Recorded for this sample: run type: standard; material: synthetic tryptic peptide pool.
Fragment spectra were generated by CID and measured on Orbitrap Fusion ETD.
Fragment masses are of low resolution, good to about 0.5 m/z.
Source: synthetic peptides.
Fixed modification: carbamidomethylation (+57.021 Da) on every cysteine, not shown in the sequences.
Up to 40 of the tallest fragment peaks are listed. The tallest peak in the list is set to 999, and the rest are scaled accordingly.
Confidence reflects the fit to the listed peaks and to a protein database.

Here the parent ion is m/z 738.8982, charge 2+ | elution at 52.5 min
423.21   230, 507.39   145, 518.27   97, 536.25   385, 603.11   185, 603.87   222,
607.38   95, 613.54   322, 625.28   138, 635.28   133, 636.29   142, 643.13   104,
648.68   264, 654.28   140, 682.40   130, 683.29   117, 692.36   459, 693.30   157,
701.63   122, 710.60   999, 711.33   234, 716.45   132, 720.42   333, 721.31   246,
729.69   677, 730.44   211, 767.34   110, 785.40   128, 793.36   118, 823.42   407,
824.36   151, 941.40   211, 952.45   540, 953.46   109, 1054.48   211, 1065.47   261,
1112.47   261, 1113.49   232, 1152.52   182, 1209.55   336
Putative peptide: GPLGSLEMGVLTFR 99%
Modified residues: none
Share of listed intensity explained: 61%
Bond coverage: 10 of 13
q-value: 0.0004
Peptide ends: one end was not made by the enzyme
Labelled peaks:
y3: 423.21
y4-H2O: 518.27
y4: 536.25
y5: 635.28
b7-H2O: 636.29
b7: 654.28
y6: 692.36
y6+i: 693.30
y13(2+): 710.60
p-H2O(2+): 729.69
b8-H2O: 767.34
b8: 785.40
y7: 823.42
b10: 941.40
y8: 952.45
y8+i: 953.46
b11: 1054.48
y9: 1065.47
y10: 1152.52
y11: 1209.55